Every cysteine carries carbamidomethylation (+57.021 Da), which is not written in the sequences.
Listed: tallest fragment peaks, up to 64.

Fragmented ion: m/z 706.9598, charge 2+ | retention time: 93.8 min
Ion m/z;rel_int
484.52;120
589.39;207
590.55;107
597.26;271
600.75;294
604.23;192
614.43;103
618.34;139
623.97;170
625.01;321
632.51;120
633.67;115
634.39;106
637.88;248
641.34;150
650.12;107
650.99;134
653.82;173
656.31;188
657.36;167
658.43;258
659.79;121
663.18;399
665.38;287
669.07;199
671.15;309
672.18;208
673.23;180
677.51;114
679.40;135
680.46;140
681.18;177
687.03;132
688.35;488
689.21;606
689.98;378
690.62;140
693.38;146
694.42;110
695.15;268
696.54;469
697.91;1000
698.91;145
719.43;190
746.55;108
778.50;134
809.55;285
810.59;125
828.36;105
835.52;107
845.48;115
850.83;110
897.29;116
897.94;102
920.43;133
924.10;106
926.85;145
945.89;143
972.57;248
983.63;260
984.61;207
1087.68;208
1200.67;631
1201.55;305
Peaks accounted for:
697.91,precursor-H2O++
1200.67,y10
696.54,y6
1201.55,y10 M+1
809.55,y7
972.57,y8
1087.68,y9
604.23,b5
679.40,y6-NH3
810.59,y7 M+1
Top hit: LVLDYIPLILLK (confident)
Mods: none | Theoretical neutral mass: 1411.9054 Da | Error: -0.3 ppm | Intensity explained: 26% | Bond coverage: 5 of 11 | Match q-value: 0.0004 | Order not shown by the fragments: L1-V2, P7-K12

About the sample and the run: The peptides result from digestion with trypsin. Precursors were fragmented using CID. Fragment m/z values are accurate only to about 0.5.